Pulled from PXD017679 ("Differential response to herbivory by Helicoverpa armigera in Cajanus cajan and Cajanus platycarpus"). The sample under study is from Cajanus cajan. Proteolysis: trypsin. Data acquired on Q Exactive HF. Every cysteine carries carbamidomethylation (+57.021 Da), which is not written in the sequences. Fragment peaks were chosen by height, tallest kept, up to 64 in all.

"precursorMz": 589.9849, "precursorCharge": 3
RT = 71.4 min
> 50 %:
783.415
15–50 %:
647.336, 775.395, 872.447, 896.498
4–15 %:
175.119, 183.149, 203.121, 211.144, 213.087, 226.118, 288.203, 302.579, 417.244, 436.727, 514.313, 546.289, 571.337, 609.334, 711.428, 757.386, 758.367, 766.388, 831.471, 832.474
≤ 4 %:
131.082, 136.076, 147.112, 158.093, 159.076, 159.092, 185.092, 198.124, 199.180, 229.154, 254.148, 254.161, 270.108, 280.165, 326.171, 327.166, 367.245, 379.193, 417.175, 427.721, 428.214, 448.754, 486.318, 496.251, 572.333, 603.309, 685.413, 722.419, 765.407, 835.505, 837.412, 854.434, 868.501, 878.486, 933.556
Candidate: RPLFGPDLPQTEEIR
Certainty: very high
Next best: none found
PTMs: none; Formula: C79H126N22O24; Precursor error: +0.8 ppm; Intensity explained: 83%; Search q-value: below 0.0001; Neutral mass: 1766.933 Da; Order not shown by the fragments: R1-P2, P6-D7
Peak identities: 175.12 (y1), 288.20 (y2), 417.24 (y3), 546.29 (y4), 647.34 (y5), 775.40 (y6), 872.45 (y7), 436.73 (y7(2+)), 254.16 (b2), 367.25 (b3), 514.31 (b4), 571.34 (b5), 783.42 (b7), 896.50 (b8), 448.75 (b8(2+)), 158.09 (y1-NH3), 757.39 (y6-H2O), 758.37 (y6-NH3), 379.19 (y6-H2O(2+)), 854.43 (y7-H2O), 427.72 (y7-H2O(2+)), 428.21 (y7-NH3(2+)), 765.41 (b7-H2O), 766.39 (b7-NH3), 878.49 (b8-H2O), 486.32 (a4), 868.50 (a8), 183.15 (int. PL-CO), 185.09 (int. PD-CO), 198.12 (int. PQ-CO), 211.14 (int. PL), 213.09 (int. PD), 226.12 (int. PQ), 270.11 (int. GPD), 326.17 (int. PDL), 327.17 (int. PQT), 417.18 (int. FGPD)